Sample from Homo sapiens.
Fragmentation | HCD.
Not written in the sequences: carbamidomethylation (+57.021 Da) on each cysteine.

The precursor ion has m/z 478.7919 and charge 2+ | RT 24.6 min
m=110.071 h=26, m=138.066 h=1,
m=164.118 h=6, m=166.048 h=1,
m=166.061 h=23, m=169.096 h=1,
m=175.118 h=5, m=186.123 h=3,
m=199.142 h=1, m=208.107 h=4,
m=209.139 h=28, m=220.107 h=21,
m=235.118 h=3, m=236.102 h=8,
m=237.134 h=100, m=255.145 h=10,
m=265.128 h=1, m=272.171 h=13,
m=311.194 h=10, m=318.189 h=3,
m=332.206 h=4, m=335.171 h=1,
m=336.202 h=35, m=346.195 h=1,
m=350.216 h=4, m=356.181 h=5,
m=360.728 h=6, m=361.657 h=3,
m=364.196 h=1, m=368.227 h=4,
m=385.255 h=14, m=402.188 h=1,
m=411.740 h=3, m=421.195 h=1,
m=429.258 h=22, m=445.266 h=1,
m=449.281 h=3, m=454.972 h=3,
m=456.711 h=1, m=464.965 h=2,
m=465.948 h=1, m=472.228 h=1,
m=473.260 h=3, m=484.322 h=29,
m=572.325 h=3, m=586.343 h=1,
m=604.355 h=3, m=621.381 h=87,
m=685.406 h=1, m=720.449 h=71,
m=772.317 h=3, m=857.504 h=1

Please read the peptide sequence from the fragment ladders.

For precursor m/z 478.7919 and charge 2+: neutral mass 955.569 Da.

Reading from the C-terminal end, the y series starts at water plus a proton (19.018):
y1 175.118: +156.100 = R
y2 272.171: +97.053 = P
y3 385.255: +113.084 = L/I
y4 484.322: +99.067 = V
y5 621.381: +137.059 = H
y6 720.449: +99.068 = V
y7 857.504: +137.055 = H
The gap from the last y ion to the whole peptide (MH+) is 99.07, which corresponds to V

Start at 1.007 (a proton) and follow the b series from the N-terminus:
b2 237.134: +236.127 = a mass that would fit H + V
b3 336.202: +99.068 = V
b4 473.260: +137.058 = H
b5 572.325: +99.065 = V
b6 685.406: +113.081 = L/I
MH+ less water exceeds the last b ion by 253.16, corresponding to a mass that would fit P + R

The peptide that matches is VHVHVLPR, with a calculated mass of 955.572 Da. The mass differences alone cannot distinguish L from I.

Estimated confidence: almost certain, 99%
Assigned peaks: 175.12 [y1+ +R], 272.17 [y2+ +P], 385.26 [y3+ +L], 484.32 [y4+ +V], 621.38 [y5+ +H], 311.19 [y5++], 720.45 [y6+ +V], 360.73 [y6++], 857.50 [y7+ +H], 429.26 [y7++], 237.13 [b2+ +VH], 336.20 [b3+ +V], 473.26 [b4+ +H], 572.33 [b5+ +V], 685.41 [b6+ +L], 255.15 [y2-NH3+], 368.23 [y3-NH3+], 604.36 [y5-NH3+], 318.19 [b3-H2O+], 209.14 [a2+], 445.27 [a4+], 350.22 [HVL internal], 110.07 [imm(H)]